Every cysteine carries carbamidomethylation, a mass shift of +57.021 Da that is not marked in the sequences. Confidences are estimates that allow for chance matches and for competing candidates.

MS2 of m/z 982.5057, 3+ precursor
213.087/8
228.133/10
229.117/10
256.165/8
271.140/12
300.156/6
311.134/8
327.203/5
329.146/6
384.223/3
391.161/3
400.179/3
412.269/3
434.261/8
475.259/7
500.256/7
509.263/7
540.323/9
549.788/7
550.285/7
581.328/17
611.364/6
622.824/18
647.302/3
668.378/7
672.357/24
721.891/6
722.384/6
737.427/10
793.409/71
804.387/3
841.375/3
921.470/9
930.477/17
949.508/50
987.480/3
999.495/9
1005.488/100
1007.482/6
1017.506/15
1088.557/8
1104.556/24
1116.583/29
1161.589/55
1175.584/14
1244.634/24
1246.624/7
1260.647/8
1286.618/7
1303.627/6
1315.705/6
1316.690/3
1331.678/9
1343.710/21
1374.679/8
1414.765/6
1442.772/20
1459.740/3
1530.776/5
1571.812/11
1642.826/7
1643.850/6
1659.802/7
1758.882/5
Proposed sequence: RALAQAGFDSVQVVEAQAVPDPDFSTVK, 0.99
Modifications: none
Molecular formula: C130H205N35O43
Calculated monoisotopic mass: 2944.4931 Da
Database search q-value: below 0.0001
Protein: Phosphoglucomutase (IGS65_002860, A0AAX1K4R5)
Observed mass: 2944.495 Da
Fragment matches:
213.087/8 "int PD"
228.133/10 "int VQ"
229.117/10 "int VE"
256.165/8 "int ALA"
271.140/12 "int AQA"
300.156/6 "int VEA"
311.134/8 "int EAQ-H2O"
327.203/5 "int VQV"
329.146/6 "int EAQ"
384.223/3 "int ALAQ"
391.161/3 "int AGFD"
400.179/3 "int EAQA"
412.269/3 "b4"
434.261/8 "y4"
475.259/7 "unassigned"
500.256/7 "b10-H2O++"
509.263/7 "b10++"
540.323/9 "b5"
549.788/7 "b11-H2O++"
550.285/7 "b11-NH3++"
581.328/17 "y5"
611.364/6 "b6"
622.824/18 "b12++"
647.302/3 "int PDFSTV"
668.378/7 "b7"
672.357/24 "b13++"
721.891/6 "b14++"
722.384/6 "unassigned"
737.427/10 "unassigned"
793.409/71 "y7"
804.387/3 "unassigned"
841.375/3 "unassigned"
921.470/9 "b18++"
930.477/17 "b9"
949.508/50 "unassigned"
987.480/3 "y9-H2O"
999.495/9 "b10-H2O"
1005.488/100 "y9"
1007.482/6 "unassigned"
1017.506/15 "b10"
1088.557/8 "unassigned"
1104.556/24 "y10"
1116.583/29 "b11"
1161.589/55 "unassigned"
1175.584/14 "y11"
1244.634/24 "b12"
1246.624/7 "unassigned"
1260.647/8 "unassigned"
1286.618/7 "y12-NH3"
1303.627/6 "y12"
1315.705/6 "a13"
1316.690/3 "unassigned"
1331.678/9 "unassigned"
1343.710/21 "b13"
1374.679/8 "y13"
1414.765/6 "unassigned"
1442.772/20 "b14"
1459.740/3 "unassigned"
1530.776/5 "unassigned"
1571.812/11 "b15"
1642.826/7 "b16"
1643.850/6 "unassigned"
1659.802/7 "unassigned"
1758.882/5 "unassigned"

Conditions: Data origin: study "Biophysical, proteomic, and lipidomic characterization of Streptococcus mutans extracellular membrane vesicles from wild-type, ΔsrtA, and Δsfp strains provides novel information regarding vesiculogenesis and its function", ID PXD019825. Sample from Streptococcus mutans serotype C. Sample conditions: material: cytoplasmic membrane; medium: Terleckyj defined medium; genotype: sfp deletion. Digested with trypsin. Instrument of acquisition: Q Exactive HF.